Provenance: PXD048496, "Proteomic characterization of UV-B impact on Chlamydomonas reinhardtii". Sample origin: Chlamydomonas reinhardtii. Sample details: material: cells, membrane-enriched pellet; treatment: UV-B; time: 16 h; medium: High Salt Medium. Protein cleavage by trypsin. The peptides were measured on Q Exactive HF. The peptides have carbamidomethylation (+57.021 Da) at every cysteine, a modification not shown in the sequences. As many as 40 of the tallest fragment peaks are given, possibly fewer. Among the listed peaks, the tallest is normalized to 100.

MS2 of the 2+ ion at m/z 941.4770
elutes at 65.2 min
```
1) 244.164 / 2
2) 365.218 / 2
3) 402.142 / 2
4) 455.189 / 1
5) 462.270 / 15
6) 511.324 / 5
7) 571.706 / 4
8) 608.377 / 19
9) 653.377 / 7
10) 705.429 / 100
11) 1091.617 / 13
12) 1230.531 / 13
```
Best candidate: GCTTLEELCIPPPGLPK (confidence 90%)
Mods: only the fixed ones | Formula: C82H136N20O26S2 | Share of listed intensity explained: 86% | Observed mass: 1880.939 Da | Order not fixed by the main ion series: G1-E7, L8-I10, P13-L15, P16-K17
Assigned peaks:
244.164 → y2
511.324 → y5
608.377 → y6
705.429 → y7
1091.617 → y10
402.142 → b4-H2O
365.218 → internal-PPGL
462.270 → internal-PPPGL